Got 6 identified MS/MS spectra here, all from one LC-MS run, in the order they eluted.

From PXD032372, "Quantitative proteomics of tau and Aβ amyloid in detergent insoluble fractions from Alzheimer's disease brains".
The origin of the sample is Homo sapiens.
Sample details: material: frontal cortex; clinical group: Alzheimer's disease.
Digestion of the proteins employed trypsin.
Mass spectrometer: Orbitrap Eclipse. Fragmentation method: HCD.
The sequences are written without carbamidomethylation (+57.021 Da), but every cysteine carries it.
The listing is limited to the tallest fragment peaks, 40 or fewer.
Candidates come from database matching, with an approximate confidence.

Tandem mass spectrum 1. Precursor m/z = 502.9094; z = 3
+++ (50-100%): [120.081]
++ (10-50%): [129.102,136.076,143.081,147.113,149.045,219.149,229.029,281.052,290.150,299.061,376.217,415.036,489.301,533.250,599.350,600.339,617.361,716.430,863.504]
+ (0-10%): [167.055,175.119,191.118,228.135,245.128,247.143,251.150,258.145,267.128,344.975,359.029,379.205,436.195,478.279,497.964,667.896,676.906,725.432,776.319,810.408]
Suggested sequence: LHQVYFDAPTCR
Posterior probability: 0.99
Identified fragments: immonium F 120.081 | immonium Y 136.076 | y1 175.119 | b2 251.150 | y4^2+ 267.128 | b3 379.205 | y3 436.195 | b4 478.279 | y4 533.250
Probable second peptide in the scan: AAFVQLTQK, charge 2, m/z 503.29; its peaks: b2 143.081 | y1 147.113 | b3 290.150 | y3 376.217 | y4 489.301 | y5 617.361 | y6 716.430

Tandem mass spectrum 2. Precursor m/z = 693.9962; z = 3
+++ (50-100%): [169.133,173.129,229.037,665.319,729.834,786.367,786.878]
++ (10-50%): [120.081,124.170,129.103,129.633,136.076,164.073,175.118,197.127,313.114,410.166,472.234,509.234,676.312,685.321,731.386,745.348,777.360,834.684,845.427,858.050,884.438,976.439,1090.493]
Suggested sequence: [-17.0265]-QGGSPVIEGVDDAKEMAHTR
Posterior probability: 0.90
Identified fragments: y1 175.118 | b4 313.114 | b5 410.166 | b6 509.234 | y12^2+ 665.319 | y13^2+ 729.834 | y16^2+ 884.438

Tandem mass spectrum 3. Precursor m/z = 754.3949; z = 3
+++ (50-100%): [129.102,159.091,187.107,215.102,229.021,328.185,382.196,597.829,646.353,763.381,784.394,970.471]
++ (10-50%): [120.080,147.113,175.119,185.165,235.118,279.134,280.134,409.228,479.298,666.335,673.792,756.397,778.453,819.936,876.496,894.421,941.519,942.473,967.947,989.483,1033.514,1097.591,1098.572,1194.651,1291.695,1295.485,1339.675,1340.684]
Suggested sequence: RQVDEGVWPPPNNLLSQSPK
Posterior probability: 0.90
Identified fragments: y1-H2O 129.102 | y1 147.113 | immonium W 159.091 | y11^2+ 597.829 | y12^2+ 646.353 | a7 756.397 | b7 784.394 | a8 942.473 | b8 970.471 | y10 1097.591 | y11 1194.651 | y12 1291.695

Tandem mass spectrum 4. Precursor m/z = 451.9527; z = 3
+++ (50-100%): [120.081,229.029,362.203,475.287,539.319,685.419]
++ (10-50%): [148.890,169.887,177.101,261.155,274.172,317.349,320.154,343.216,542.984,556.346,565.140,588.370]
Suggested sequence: KLSLNIPIITGGK
Posterior probability: 0.99
Identified fragments: y3 261.155 | y7^2+ 343.216 | y4 362.203 | y5 475.287 | b5-NH3 539.319 | b5 556.346 | y6 588.370 | y7 685.419

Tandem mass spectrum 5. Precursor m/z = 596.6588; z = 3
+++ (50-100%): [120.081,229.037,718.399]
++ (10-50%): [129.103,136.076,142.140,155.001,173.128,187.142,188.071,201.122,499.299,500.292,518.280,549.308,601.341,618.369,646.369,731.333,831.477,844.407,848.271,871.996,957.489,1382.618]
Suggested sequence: ISEKQEEILSILEEK
Posterior probability: 0.90
Identified fragments: y1-H2O 129.103 | a2 173.128 | b2 201.122 | y4 518.280 | y6 718.399 | y7 831.477 | b7 844.407 | b8 957.489

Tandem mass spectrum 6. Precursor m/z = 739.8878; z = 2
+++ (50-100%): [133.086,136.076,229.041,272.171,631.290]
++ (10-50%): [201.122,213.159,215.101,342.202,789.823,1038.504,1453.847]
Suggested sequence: VLEVFFIPM[+15.9949]DPR
Posterior probability: 0.90
Identified fragments: b2 213.159 | y2 272.171 | b3 342.202 | y5 631.290 | y8 1038.504